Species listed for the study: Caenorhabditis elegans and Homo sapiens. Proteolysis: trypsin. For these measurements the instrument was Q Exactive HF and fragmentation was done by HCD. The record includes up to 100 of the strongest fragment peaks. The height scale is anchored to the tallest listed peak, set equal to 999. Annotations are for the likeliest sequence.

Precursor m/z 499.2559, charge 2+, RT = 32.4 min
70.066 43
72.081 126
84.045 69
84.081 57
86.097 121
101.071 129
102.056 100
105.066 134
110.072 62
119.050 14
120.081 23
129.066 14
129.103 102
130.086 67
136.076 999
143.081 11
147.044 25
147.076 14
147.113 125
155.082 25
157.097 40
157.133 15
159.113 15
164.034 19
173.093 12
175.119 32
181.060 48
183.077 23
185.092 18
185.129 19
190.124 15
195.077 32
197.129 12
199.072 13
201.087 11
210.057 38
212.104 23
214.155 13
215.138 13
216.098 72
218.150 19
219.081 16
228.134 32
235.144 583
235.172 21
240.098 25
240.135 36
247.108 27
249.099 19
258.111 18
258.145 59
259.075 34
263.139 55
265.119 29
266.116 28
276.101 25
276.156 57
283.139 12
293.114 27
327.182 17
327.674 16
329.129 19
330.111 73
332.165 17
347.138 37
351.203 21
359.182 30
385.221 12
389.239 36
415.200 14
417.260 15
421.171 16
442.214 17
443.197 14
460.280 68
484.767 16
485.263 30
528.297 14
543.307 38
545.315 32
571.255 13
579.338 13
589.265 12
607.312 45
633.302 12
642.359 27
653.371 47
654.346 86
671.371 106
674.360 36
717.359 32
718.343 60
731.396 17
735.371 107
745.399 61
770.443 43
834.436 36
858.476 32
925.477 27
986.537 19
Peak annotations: 147.113 is y1, 276.156 is y2, 389.239 is y3, 460.280 is y4, 607.312 is y5, 735.371 is y6, 834.436 is y7, 263.139 is b2, 129.103 is y1-H2O, 130.086 is y1-NH3, 258.145 is y2-H2O, 671.371 is y6-CH4SO, 717.359 is y6-H2O, 718.343 is y6-NH3, 359.182 is y6-H2O(2+), 770.443 is y7-CH4SO, 235.144 is a2, 157.133 is internal AL-CO, 185.129 is internal AL, 219.081 is internal M[Oxidation]A, 228.134 is internal VQ, 276.101 is internal QM[Oxidation], 332.165 is internal M[Oxidation]AL, 347.138 is internal QM[Oxidation]A, 72.081 is imm(V), 84.045 is imm(E-H2O), 84.081 is imm(K-NH3), 86.097 is imm(L/I), 101.071 is imm(Q), 102.056 is imm(E), 136.076 is imm(Y)
What it could be:
- YVQM[Oxidation]ALEK (high)
Chemical formula: C44H72N10O14S
Calculated monoisotopic mass: 996.4950 Da
Error: +2.2 ppm
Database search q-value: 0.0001
Precursor neutral mass: 996.497 Da